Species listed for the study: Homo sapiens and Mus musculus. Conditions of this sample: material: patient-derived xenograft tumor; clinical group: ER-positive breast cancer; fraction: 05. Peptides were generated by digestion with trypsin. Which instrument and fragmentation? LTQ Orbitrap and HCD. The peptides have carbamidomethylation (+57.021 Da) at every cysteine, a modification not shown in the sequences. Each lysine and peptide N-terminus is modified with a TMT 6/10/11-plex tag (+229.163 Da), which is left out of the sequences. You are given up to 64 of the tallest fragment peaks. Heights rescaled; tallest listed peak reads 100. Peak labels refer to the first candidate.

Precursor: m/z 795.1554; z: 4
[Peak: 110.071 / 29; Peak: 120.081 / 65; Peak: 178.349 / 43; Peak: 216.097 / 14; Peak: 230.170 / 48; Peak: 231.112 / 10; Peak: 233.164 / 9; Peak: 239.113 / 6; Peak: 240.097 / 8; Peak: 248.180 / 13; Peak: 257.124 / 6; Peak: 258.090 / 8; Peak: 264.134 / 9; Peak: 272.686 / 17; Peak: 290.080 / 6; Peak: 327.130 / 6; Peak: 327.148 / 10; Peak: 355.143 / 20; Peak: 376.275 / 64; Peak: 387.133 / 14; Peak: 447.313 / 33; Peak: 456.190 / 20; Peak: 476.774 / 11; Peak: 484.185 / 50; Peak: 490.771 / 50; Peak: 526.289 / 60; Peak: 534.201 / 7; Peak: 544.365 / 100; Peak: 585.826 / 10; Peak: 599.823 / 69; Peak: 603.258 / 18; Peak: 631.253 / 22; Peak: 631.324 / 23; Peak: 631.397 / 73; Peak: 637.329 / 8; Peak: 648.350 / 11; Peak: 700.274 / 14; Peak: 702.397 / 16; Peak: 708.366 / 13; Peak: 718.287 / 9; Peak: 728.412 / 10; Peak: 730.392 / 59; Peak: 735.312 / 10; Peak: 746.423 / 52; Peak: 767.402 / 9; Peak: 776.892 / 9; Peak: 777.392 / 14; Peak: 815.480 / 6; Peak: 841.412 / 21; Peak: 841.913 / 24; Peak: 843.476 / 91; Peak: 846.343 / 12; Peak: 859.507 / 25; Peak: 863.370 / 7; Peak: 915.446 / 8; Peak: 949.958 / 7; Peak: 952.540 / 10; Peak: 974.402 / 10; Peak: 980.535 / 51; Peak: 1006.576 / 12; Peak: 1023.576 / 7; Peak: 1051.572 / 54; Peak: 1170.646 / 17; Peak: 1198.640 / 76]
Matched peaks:
ion	m/z
y(1) +K	376.275
y(2) +A	447.313
y(3) +P	544.365
y(3)²⁺	272.686
y(4) +S	631.397
y(5) +D	746.423
y(6) +L	859.507
y(7) +F	1006.576
b(4)	631.324
b(5) +V	730.392
b(6) +L	843.476
b(7) +H	980.535
b(7)²⁺	490.771
b(8) +A	1051.572
b(8)²⁺	526.289
b(9) +F	1198.640
b(9)²⁺	599.823
b(10)²⁺ +P	648.350
b(12)²⁺ +PC	776.892
b(13)²⁺ +E	841.412
y(5)-H2O	728.412
b(15)-NH3²⁺	949.958
a(5)	702.397
a(6)	815.480
a(7)	952.540
a(8)	1023.576
a(9)	1170.646
int NT	216.097
int QQ	257.124
int PC	258.090
int CE	290.080
int PPC	355.143
int PCE	387.133
int PPCE	484.185
int PCEF	534.201
int PPCEF	631.253
int PPCEFS	718.287
H immonium	110.071
F immonium	120.081
tag ion	230.170
b(12)²⁺+i	777.392
b(13)²⁺+i	841.913
Peptide: ENTGVLHAFPPCEFSQQFLDSPAK
Estimated confidence: very high, 99%
Mods: only the fixed ones
Theoretical neutral mass: 3176.6007 Da
Error: -2.6 ppm
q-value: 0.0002